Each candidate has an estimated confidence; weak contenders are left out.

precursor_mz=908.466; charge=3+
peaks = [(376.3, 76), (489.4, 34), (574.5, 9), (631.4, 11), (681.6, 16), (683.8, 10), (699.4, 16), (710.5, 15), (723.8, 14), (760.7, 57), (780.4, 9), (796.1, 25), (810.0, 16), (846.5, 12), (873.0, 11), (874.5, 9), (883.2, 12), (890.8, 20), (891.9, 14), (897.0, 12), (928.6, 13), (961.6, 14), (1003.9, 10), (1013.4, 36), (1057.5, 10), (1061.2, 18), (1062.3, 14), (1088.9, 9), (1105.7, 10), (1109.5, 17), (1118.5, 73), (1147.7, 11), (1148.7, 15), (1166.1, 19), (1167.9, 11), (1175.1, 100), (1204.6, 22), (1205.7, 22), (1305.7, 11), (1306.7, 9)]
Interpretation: AEISNAIDQYVTGTIGEDEDLIK(tmt) (almost certain)
Molecular formula: C115[13C]4H192N27[15N]O44 | Theoretical neutral mass: 2722.3752 Da | Explained intensity: 44% | Backbone bonds with an ion: 10 of 22 | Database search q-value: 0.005 | Protein: Bifunctional purine biosynthesis protein ATIC (ATIC, P31939) | Precursor neutral mass: 2722.376 Da | Order not fixed by the main ion series: A1-I3, S4-I7, D8-Y10, G13-I15, G16-E17, E19-L21
Assignments: 376.3 = y1; 489.4 = y2; 574.5 = y8++; 681.6 = y10++ or b13++; 699.4 = b7; 760.7 = y12++; 810.0 = y13++; 846.5 = y5; 873.0 = b17-H2O++; 961.6 = y6; 1013.4 = y16++; 1147.7 = y8; 1204.6 = b11; 1205.7 = y20++; 1305.7 = b12; 1306.7 = b12 13C

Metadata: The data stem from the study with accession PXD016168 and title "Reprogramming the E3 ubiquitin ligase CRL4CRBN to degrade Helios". The sample was obtained from Homo sapiens. The sample: run type: fraction series; strain: Jurkat; material: cells; health: T-cell acute lymphoblastic leukemia cell line; time: 4 hours; tmt channels: vehicle (DMSO) x3, ALV1 1 µM, ALV2 1 µM; fraction: 22. Enzyme: trypsin. Acquisition: CID on Orbitrap Fusion Lumos. Fragment tolerance: 0.5 m/z.